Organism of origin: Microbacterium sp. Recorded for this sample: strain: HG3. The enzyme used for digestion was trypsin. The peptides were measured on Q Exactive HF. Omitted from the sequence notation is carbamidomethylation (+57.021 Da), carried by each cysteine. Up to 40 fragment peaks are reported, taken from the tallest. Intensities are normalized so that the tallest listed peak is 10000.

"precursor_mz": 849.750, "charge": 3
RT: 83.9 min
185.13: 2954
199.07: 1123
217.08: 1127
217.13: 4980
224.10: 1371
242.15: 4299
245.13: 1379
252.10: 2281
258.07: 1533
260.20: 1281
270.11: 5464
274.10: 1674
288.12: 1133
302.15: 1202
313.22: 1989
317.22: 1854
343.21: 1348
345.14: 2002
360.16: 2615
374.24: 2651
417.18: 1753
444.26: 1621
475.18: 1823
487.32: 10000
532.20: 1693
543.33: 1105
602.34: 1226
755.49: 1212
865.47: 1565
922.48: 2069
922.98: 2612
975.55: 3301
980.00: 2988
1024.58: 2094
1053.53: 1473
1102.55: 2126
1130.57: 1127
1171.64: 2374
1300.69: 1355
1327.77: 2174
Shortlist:
* ATDGPFDDSEANPVRPYIDLGGIK (0.99)
PTMs: none; Molecular formula: C112H171N29O39; Theoretical neutral mass: 2546.2289 Da; Backbone bonds with an ion: 12 of 23; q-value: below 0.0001; Measured neutral mass: 2546.228 Da
Annotated peaks:
TD-H2O internal	199.07
TD internal	217.08
PF-CO internal	217.13
PF internal	245.13
y2	260.20
b3-H2O	270.11
TDG internal	274.10
b3	288.12
GPF internal	302.15
y3	317.22
b4	345.14
PFD internal	360.16
y4	374.24
DGPF internal	417.18
PFDD internal	475.18
y5	487.32
y6	602.34
y17++	922.48
y17++ 13C	922.98
y9	975.55
y18++	980.00
y19++	1053.53
y21++	1130.57
y12	1327.77
Apparently also in the isolation window: ALGVGIEEVDAGHEFGPDLVVTPAR (3+, m/z 850.11): b2 185.13, b3 242.15, y3 343.21, y4 444.26, y5 543.33, y10 1024.58, y11 1171.64, y12 1300.69